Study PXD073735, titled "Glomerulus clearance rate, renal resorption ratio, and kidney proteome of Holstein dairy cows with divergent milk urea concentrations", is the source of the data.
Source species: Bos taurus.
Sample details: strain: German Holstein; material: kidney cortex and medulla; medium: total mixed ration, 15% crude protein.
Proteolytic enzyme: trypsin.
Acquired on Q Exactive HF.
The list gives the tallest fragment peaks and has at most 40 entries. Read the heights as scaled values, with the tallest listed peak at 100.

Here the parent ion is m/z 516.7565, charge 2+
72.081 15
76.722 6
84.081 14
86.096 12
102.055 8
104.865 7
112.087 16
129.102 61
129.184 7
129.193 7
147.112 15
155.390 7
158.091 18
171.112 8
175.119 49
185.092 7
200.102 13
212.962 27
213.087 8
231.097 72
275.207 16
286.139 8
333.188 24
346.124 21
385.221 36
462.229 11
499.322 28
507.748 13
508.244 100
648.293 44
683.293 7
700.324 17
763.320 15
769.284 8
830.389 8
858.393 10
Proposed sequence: RLDGEESAR
ID confidence: confident, 99%
Not ruled out: none
Mods: none
Formula: C40H69N15O17
Monoisotopic mass: 1031.4996 Da
Precursor mass error: -1.1 ppm
Bonds covered: 5 of 8
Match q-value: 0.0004
Measured neutral mass: 1031.498 Da
Assigned peaks: imm. L/I at 86.10 | imm. E at 102.06 | imm. R-NH3 at 112.09 | y1-NH3 at 158.09 | y1 at 175.12 | int. LDG at 286.14 | y3 at 333.19 | int. EES at 346.12 | b3 at 385.22 | y4 at 462.23 | p-H2O^2+ at 507.75 | p-NH3^2+ at 508.24 | y6 at 648.29 | b6-NH3 at 683.29 | b6 at 700.32 | y7 at 763.32 | b8 at 858.39